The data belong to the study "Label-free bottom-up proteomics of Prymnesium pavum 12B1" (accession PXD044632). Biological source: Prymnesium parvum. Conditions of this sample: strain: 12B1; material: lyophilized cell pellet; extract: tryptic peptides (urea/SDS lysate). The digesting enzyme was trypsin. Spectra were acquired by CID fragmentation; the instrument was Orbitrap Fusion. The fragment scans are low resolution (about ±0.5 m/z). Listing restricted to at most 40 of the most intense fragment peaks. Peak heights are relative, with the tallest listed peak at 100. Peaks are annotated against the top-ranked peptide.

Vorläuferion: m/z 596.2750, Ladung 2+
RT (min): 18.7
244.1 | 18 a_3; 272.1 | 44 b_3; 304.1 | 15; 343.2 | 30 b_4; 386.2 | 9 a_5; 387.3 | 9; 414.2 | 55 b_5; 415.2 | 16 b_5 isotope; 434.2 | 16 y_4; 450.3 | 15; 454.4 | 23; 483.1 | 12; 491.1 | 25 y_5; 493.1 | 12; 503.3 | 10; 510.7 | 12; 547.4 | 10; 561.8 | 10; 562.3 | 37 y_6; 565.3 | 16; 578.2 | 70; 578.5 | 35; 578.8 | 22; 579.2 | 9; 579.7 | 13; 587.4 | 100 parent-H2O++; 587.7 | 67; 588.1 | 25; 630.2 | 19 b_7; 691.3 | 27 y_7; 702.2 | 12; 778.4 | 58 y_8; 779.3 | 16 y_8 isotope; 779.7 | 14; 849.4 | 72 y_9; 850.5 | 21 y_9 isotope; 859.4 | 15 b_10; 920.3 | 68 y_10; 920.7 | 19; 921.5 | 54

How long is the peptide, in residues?
Length: 13 residues.

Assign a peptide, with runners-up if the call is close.
DGVAASEAGTGEK
Confidence: near certain

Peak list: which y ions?
y4, y5, y6, y7, y8, y9 and y10.